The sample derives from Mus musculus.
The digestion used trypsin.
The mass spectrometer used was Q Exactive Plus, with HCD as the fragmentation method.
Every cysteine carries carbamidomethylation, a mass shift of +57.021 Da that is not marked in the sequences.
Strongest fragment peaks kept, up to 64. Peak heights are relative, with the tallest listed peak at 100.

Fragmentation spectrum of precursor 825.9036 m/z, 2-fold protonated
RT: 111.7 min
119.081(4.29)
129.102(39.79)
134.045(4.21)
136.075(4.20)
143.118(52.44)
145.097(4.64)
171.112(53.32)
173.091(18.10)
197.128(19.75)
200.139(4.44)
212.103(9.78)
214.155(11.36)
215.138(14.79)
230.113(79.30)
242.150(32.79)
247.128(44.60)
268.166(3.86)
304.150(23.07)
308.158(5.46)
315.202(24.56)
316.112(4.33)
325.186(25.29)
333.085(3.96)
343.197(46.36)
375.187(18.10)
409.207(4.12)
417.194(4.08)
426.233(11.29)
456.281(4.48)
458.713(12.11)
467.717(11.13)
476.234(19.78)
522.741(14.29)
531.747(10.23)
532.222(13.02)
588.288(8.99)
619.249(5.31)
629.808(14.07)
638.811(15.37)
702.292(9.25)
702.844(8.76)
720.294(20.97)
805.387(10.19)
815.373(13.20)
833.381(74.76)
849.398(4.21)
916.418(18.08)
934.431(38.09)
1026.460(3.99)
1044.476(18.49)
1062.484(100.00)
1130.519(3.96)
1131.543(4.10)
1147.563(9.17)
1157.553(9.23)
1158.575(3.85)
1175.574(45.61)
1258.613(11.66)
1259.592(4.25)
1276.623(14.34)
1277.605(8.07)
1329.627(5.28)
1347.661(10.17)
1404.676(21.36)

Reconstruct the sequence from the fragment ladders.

The neutral mass is 1649.793 Da for the 2+ precursor at m/z 825.9036.

For the y series, read from the C-terminus and start from water plus a proton (19.018):
y1 134.045: +115.027 = D
y2 247.128: +113.083 = L/I
y3 304.150: +57.022 = G
y4 375.187: +71.037 = A
y5 476.234: +101.047 = T
MH+ - last y ion: 1174.57 = residues left unassigned

b series from the N-terminal end, starting value H+ (1.007):
b2 200.139: +199.132 = a gap consistent with A + K
b4 417.194: +217.055 = a gap consistent with C(+57.02) + G
b5 532.222: +115.028 = D
b6 619.249: +87.027 = S
b7 720.294: +101.045 = T
b8 833.381: +113.087 = L/I
b9 934.431: +101.050 = T
b10 1062.484: +128.053 = Q
b11 1175.574: +113.090 = L/I
b12 1276.623: +101.049 = T
b13 1347.661: +71.038 = A
b14 1404.676: +57.015 = G
Whole peptide (MH+, less water) minus the last b ion: 228.11 = a gap consistent with D + L/I, or E + V

That gives <199.132><217.055>DSTLTQLTAGLD; these steps do not settle the rest. L is written for L/I.

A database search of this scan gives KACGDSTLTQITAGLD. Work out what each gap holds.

KA accounts for the 199.132 gap (calc. 199.132).
C(cam)G accounts for the 217.055 gap (calc. 217.052).
Peptide mass: 1649.793 Da (calculated).

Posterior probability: 0.99
Explained peaks:
  134.045 y1
  143.118 int(GL-CO)
  145.097 int(TA-CO)
  171.112 int(GL)
  173.091 int(TA)
  197.128 int(TL-H2O)
  200.139 b2
  212.103 int(TQ-H2O)
  214.155 int(QI-CO)
  215.138 int(TL)
  230.113 int(TQ)
  242.150 int(QI)
  247.128 y2
  304.150 y3
  325.186 int(LTQ-H2O)
  333.085 int(CGD)
  343.197 int(LTQ)
  375.187 y4
  417.194 b4
  456.281 int(LTQI)
  458.713 b9-H2O(2+)
  467.717 b9(2+)
  476.234 y5
  522.741 b10-H2O(2+)
  531.747 b10(2+)
  532.222 b5
  588.288 b11(2+)
  619.249 b6
  629.808 b12-H2O(2+)
  638.811 b12(2+)
  702.292 b7-H2O
  702.844 b14(2+)
  720.294 b7
  805.387 a8
  815.373 b8-H2O
  833.381 b8
  916.418 b9-H2O
  934.431 b9
  1044.476 b10-H2O
  1062.484 b10
  1157.553 b11-H2O
  1175.574 b11
  1258.613 b12-H2O
  1259.592 b12-NH3
  1276.623 b12
  1347.661 b13
  1404.676 b14